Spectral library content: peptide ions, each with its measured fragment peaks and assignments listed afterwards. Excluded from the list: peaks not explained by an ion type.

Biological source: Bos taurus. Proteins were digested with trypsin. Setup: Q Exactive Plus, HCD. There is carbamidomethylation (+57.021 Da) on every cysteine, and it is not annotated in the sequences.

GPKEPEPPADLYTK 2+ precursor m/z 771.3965
1387.717	4 (y12)
1259.616	11 (y11)
1241.603	7 (y11-H2O)
1130.573	77 (y10)
1112.563	4 (y10-H2O)
1018.479	3 (b10)
904.479	64 (y8)
886.472	4 (y8-H2O)
807.424	4 (y7)
694.359	4 (y12++)
657.326	4 (internal PPADLY)
639.331	7 (y5)
638.316	9 (b6)
620.309	5 (b6-H2O)
524.308	10 (y4)
494.262	4 (internal PPADL)
452.743	3 (y8++)
412.219	100 (b4)
411.222	4 (y3)
394.210	28 (b4-H2O)
384.225	6 (a4)
381.176	8 (internal PPAD)
355.198	4 (internal PKE)
283.177	53 (b3)
265.166	16 (b3-H2O)
258.145	8 (internal KE)
248.161	11 (y2)
240.135	8 (internal KE-H2O)
230.150	3 (y2-H2O)
227.103	5 (internal EP)
226.155	12 (internal PK)
155.082	25 (b2)
147.113	7 (y1)
136.076	4 (imm. Y)
130.086	3 (y1-NH3)
129.102	30 (y1-H2O)
127.087	22 (a2)
Conf.: 0.99